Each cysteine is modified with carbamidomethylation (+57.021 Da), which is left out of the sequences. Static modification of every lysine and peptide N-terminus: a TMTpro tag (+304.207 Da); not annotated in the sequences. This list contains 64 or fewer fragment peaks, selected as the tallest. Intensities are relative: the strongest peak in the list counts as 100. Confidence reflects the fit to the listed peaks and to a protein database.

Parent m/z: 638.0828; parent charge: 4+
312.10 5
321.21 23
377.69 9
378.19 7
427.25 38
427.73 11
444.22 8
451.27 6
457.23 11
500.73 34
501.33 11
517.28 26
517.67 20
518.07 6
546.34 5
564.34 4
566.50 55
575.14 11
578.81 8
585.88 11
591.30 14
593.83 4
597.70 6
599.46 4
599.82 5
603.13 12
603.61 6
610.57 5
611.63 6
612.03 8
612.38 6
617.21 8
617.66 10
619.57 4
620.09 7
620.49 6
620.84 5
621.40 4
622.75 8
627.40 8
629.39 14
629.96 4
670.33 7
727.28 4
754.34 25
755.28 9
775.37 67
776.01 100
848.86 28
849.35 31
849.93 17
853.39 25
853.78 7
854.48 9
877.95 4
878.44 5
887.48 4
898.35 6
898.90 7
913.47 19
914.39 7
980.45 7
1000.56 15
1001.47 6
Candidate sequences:
1) GGTAYVFPITADSDRVPADHR (very likely, 90%)
Modified residues: only the fixed ones; Mass error: +1.0 ppm; Share of listed intensity explained: 41%; Source protein: Exo-alpha-sialidase (KY5_0966, A0A291Q3E1); Location: 259-279; Protein's organism: Streptomyces formicae; Precursor neutral mass: 2548.302 Da; Residues the ladder does not order: G1-A4, P8-I9, T10-A18, H20-R21
Annotated peaks: y(2) 312.10 | y(3) 427.25 | b(7)++ 500.73 | y(14)+++ 517.28 | y(15)+++ 566.50 | b(4) 591.30 | y(12)++ 670.33 | b(5) 754.34 | b(5) M+1 755.28 | y(14)++ 775.37 | y(15)++ 849.35 | b(6) 853.39 | b(7) 1000.56 | b(7) M+1 1001.47

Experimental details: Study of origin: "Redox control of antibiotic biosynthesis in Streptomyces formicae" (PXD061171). Taxonomy: Streptomyces formicae. Sample details: material: whole-cell biomass; medium: SFM agar; time: 5 days growth. The digesting enzyme was trypsin. Run on Orbitrap Eclipse, fragmented with CID. Fragment masses are of low resolution, good to about 0.5 m/z.